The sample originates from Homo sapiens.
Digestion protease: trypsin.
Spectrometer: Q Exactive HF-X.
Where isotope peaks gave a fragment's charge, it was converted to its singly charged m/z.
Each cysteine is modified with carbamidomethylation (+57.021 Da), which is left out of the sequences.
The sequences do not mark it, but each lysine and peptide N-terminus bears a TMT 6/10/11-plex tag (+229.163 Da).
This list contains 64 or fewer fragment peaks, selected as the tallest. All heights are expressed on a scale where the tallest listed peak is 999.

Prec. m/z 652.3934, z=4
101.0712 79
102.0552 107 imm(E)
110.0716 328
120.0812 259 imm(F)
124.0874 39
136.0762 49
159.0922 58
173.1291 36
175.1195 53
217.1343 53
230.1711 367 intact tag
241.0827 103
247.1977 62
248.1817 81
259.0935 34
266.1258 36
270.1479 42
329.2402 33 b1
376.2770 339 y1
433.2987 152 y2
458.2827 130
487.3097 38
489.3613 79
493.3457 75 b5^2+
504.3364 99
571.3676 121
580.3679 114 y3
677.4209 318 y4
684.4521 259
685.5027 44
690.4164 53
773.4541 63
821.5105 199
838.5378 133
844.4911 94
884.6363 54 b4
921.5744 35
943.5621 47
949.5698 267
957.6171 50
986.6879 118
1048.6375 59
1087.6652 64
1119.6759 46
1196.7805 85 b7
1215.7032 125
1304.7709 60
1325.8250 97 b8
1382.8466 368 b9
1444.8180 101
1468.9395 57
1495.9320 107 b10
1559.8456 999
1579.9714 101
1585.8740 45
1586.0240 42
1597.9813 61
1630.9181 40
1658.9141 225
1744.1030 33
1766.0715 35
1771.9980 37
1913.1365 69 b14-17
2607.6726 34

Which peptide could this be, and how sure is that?
VVKVTPNEGLTVSFPFGK - 99%

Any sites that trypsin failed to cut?
1 missed: after K3.